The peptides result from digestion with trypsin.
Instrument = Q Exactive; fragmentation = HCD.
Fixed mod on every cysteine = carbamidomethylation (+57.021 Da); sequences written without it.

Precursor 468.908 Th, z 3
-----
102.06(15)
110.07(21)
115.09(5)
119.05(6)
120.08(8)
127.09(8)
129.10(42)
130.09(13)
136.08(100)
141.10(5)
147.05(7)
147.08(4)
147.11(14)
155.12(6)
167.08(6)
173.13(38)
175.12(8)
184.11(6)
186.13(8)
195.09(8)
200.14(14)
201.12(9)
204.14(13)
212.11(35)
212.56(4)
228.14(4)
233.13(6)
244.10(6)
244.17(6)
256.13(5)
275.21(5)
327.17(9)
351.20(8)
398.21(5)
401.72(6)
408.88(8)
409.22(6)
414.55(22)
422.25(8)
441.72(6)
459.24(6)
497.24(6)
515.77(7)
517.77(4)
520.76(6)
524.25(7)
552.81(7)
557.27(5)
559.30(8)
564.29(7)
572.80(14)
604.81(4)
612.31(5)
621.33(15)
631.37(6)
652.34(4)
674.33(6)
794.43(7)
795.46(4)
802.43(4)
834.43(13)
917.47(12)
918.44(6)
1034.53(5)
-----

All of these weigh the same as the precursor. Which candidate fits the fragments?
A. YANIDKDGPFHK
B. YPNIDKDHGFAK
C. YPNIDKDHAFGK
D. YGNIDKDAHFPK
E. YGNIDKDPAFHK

Answer: C

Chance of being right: 0.99
Identified fragments: 147.11 (y1) | 204.14 (y2) | 351.20 (y3) | 422.25 (y4) | 559.30 (y5) | 674.33 (y6) | 802.43 (y7) | 401.72 (y7++) | 917.47 (y8) | 459.24 (y8++) | 515.77 (y9++) | 572.80 (y10++) | 621.33 (y11++) | 414.55 (y11+++) | 129.10 (y1-H2O) | 130.09 (y1-NH3) | 186.13 (y2-H2O) | 564.29 (y10-NH3++) | 612.31 (y11-H2O++) | 233.13 (a2) | 110.07 (H immonium) | 120.08 (F immonium) | 136.08 (Y immonium)